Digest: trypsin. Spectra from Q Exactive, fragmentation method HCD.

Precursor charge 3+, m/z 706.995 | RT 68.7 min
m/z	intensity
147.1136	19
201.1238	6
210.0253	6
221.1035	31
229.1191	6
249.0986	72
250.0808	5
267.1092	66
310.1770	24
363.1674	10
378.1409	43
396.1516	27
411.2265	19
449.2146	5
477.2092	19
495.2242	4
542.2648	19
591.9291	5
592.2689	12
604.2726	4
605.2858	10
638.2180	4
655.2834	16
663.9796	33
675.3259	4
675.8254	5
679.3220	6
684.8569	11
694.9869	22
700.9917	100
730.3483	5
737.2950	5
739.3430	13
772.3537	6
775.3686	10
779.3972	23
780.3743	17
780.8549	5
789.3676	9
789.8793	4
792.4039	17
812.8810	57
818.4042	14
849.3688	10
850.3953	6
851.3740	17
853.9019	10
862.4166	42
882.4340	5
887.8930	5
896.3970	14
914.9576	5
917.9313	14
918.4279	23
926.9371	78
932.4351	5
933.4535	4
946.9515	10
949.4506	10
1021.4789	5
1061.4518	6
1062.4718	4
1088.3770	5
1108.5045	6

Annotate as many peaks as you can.
700.99 [precursor-H2O+++]; 926.94 [y15++]; 249.10 [b2-H2O]; 267.11 [b2]; 812.88 [y13++]; 378.14 [b3-H2O]; 862.42 [y14++]; 663.98 [y16+++]; 396.15 [b3]; 310.18 [y2]; 918.43 [y15-NH3++]; 147.11 [y1]; 411.23 [y3]; 542.26 [y4]; 477.21 [b4-H2O]; 792.40 [y6]; 655.28 [b11-H2O++]; 917.93 [y15-H2O++]; 896.40 [b15-H2O++]; 739.34 [y12++]; 853.90 [y14-NH3++]; 789.37 [b13++]; 201.12 [internal EV-CO]; 229.12 [internal EV]; 679.32 [y5]; 1021.48 [y8]; 780.85 [b13-NH3++]; 730.35 [y12-H2O++]; 675.83 [y11++ M+1]; 675.33 [y11++]; 495.22 [b4]

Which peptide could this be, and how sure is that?
* EHEVFQRDGNDLHMTYK (0.99)